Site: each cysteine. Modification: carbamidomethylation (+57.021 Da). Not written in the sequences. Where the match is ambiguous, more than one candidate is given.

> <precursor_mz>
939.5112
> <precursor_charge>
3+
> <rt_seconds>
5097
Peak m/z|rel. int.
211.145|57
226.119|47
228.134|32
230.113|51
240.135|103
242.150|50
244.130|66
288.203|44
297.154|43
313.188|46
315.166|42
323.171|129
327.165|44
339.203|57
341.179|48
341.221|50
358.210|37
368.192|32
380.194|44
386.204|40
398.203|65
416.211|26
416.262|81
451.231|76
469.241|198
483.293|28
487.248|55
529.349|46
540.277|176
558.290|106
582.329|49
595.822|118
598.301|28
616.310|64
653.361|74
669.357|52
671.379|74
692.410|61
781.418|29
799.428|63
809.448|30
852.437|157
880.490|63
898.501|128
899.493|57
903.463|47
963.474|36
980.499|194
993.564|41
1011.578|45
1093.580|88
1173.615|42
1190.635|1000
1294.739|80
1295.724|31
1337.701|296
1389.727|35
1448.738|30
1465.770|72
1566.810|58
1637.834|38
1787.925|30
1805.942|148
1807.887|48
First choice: TAATAAAIQVLPAATQFPIQCYIQLR
Certainty: very strong
PTMs: only the fixed ones | Calculated monoisotopic mass: 2815.5055 Da | Explained intensity: 85% | Bond coverage: 20 of 25 | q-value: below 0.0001 | Species: Dreissena polymorpha | Residues whose order the peaks leave open: T1-A3, T4-A5, P12-A13, L25-R26
Fragment ions: 1190.635 [y9]; 1337.701 [y10]; 469.241 [b6-H2O]; 980.499 [y7]; 540.277 [b7-H2O]; 852.437 [y6]; 1805.942 [y15]; 898.501 [b10]; 595.822 [y9²⁺]; 558.290 [b7]; 240.135 [internal PAA]; 1093.580 [y8]; 416.262 [y3]; 671.379 [b8]; 653.361 [b8-H2O]; 1465.770 [y11]; 244.130 [b3]; 398.203 [b5-H2O]; 616.310 [internal PAATQF]; 799.428 [b9]; 880.490 [b10-H2O]; 692.410 [y5]; 1566.810 [y12]; 211.145 [internal LP]; 339.203 [internal PIQ]; 487.248 [b6]; 669.357 [y10²⁺]; 230.113 [internal TQ]; 341.221 [internal IQV]; 242.150 [internal IQ]; 226.119 [b3-H2O]; 903.463 [y15²⁺]; 529.349 [y4]; 313.188 [internal AIQ]; 1011.578 [b11]; 288.203 [y2]; 327.165 [b4-H2O]; 1173.615 [y9-NH3]; 315.166 [internal AATA]; 993.564 [b11-H2O]; 1637.834 [y13]; 358.210 [internal FPI]; 963.474 [y7-NH3]; 228.134 [internal QV]; 1787.925 [y15-H2O]; 1448.738 [y11-NH3]; 781.418 [b9-H2O]; 416.211 [b5]

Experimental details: In terms of species, the sample is from Dreissena polymorpha. The peptides come from proteins digested with trypsin. Mass spectrometer: Q Exactive.